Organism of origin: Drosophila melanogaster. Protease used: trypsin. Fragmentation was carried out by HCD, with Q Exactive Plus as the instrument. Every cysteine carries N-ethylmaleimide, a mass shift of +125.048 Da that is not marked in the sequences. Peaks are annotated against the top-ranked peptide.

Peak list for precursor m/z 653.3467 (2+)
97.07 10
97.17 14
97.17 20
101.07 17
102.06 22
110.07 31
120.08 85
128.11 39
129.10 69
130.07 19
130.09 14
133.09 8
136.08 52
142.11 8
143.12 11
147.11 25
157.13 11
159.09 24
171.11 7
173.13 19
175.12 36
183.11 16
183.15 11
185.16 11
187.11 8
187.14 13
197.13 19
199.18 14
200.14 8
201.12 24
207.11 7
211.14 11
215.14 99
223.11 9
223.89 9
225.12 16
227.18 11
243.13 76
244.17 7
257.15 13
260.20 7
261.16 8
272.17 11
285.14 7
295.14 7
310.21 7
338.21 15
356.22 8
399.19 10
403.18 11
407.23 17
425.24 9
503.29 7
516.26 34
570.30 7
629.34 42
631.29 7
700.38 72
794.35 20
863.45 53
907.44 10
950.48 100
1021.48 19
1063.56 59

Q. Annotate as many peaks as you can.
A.
y1 +R	175.12
y2 +C	403.18
y3 +L	516.26
y4 +I	629.34
y5 +A	700.38
y6 +Y	863.45
y7 +S	950.48
y8 +L	1063.56
b2 +EL	243.13
b3 +L	356.22
b2-H2O	225.12
b3-H2O	338.21
b4-H2O	425.24
a1	102.06
a2	215.14
internal-LS-CO	173.13
internal-LS-H2O	183.11
internal-LL-CO	199.18
internal-LS	201.12
internal-LL	227.18
Imm-Y	136.08

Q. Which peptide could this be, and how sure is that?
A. ELLSYAILCR
Estimated confidence: 0.99